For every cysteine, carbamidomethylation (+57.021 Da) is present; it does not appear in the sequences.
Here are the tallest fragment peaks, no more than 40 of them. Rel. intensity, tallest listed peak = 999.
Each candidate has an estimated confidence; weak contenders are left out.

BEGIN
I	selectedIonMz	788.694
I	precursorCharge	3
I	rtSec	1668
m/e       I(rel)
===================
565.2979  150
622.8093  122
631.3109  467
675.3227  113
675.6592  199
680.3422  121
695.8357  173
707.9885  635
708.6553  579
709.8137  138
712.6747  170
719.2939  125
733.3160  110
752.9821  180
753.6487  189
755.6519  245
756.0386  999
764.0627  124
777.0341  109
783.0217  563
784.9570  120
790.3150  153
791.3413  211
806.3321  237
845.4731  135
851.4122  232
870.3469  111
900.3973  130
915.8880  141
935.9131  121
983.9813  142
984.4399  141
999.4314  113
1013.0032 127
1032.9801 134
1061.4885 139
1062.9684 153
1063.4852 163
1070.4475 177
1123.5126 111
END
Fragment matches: y11++ at 631.3109 | y12++ at 695.8357 | y15++ at 851.4122 | y17++ at 984.4399 | y18++ at 1032.9801 | y19++ at 1061.4885 | y19+++ at 707.9885 | y11-NH3++ at 622.8093 | y18-H3PO4++ at 983.9813 | b6-H3PO4+ at 565.2979 | precursor-H3PO4+++ at 756.0386 | precursor-NH3+++ at 783.0217
Plausible peptides: {"LEGPVS[+79.9663]PDVEPGKEETEESKK": "90%"}
PTMs: phosphorylation on S6
Backbone bonds with an ion: 6 of 20
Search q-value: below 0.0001
From protein: Histone-lysine N-methyltransferase 2D (KMT2D, O14686)

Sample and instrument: Sample source (organism): Homo sapiens. Digested with trypsin. Instrument used: autoflex.